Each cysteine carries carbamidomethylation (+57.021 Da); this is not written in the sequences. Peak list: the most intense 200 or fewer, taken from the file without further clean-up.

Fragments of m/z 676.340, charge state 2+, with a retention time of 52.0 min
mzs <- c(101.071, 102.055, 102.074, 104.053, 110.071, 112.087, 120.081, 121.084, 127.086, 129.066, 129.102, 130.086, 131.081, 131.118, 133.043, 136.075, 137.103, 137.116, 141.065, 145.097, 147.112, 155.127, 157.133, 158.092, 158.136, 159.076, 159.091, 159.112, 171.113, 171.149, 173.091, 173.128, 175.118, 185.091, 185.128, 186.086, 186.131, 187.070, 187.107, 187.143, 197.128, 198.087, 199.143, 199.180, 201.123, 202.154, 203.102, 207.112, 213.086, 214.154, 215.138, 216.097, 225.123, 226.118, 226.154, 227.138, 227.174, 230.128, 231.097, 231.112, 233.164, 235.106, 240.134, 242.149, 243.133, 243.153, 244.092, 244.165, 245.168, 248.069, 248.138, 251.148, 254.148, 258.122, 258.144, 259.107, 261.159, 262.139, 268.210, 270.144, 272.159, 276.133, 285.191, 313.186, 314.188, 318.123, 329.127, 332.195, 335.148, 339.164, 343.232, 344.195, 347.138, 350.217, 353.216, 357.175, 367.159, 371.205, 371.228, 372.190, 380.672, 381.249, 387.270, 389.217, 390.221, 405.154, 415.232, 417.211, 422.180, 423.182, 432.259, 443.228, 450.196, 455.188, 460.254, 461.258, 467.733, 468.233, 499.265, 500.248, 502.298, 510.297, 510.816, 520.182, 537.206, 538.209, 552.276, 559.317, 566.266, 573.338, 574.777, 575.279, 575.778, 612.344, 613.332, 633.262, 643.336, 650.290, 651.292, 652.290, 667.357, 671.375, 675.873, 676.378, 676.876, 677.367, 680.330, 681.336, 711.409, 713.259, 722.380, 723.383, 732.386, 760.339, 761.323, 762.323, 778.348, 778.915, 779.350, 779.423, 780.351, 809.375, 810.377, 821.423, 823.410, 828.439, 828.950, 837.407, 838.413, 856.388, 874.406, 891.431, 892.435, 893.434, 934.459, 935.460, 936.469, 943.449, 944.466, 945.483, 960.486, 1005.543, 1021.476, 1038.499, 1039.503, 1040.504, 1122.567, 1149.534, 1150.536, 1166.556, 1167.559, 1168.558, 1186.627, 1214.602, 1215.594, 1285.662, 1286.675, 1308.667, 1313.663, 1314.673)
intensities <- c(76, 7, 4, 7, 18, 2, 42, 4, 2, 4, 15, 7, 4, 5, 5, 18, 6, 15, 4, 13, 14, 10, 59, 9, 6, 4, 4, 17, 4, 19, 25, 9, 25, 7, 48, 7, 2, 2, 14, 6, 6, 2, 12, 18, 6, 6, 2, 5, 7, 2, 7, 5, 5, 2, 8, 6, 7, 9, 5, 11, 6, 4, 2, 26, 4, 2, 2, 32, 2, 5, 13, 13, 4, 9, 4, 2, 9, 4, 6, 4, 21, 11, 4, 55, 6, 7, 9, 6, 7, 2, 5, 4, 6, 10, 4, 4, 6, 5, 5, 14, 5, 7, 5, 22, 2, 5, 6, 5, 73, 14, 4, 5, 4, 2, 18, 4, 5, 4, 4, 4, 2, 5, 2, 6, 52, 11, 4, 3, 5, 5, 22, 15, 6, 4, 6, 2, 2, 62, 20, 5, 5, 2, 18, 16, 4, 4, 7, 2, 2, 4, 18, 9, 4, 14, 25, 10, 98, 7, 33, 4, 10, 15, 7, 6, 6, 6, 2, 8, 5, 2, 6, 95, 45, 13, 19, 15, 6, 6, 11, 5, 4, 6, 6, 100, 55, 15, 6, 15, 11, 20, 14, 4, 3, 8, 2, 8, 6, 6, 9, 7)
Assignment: ALQFLQIDSCR picked at isotope +1 (prob. 90%)
PTMs: only the fixed ones | Theoretical neutral mass: 1349.6762 Da | Explained intensity: 59% | Bonds covered: 9 of 10 | Source protein: Mitochondrial enolase superfamily member 1 (ENOSF1, Q7L5Y1) | Species: Homo sapiens | Observed mass: 1350.665 Da (M+1 peak) | Order taken from the database: A1-L2
Annotated peaks:
ion	m/z
imm(Q)	101.071
imm(Q) 13C	102.074
imm(R-NH3)	112.087
imm(F)	120.081
imm(F) 13C	121.084
imm(C(cam))	133.043
a2	157.133
y1-NH3	158.092
a2 13C	158.136
y1	175.118
b2	185.128
b2 13C	186.131
LQ-CO internal	214.154
FL-CO internal	233.164
LQ internal	242.149
LQ internal 13C	243.153
SC internal	248.069
QF-CO internal	248.138
FL internal	261.159
QF internal	276.133
a3	285.191
b3	313.186
b3 13C	314.188
y2-NH3	318.123
y2	335.148
QID internal	357.175
y6-H2O++	380.672
LQF internal	389.217
LQF internal 13C	390.221
y3-NH3	405.154
y3	422.180
y3 13C	423.182
a4	432.259
b4-NH3	443.228
b4	460.254
b4 13C	461.258
LQFL internal	502.298
y4-NH3	520.182
y4	537.206
y4 13C	538.209
b5	573.338
y9-H2O++	574.777
y9-H2O++ 13C	575.279
y9-H2O++ 13C2	575.778
y5-NH3	633.262
y5	650.290
y5 13C	651.292
y5 13C2	652.290
y6-H2O	760.339
y6-NH3	761.323
y6-NH3 13C	762.323
y6	778.348
y6 13C	779.350
y6 13C2	780.351
y7-NH3	874.406
y7	891.431
y7 13C	892.435
y7 13C2	893.434
y8-NH3	1021.476
y8	1038.499
y8 13C	1039.503
y8 13C2	1040.504
y9-NH3	1149.534
y9-NH3 13C	1150.536
y9	1166.556
y9 13C	1167.559
y9 13C2	1168.558

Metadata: In terms of species, the sample is from Homo sapiens. The digesting enzyme was trypsin. Fragmentation | HCD.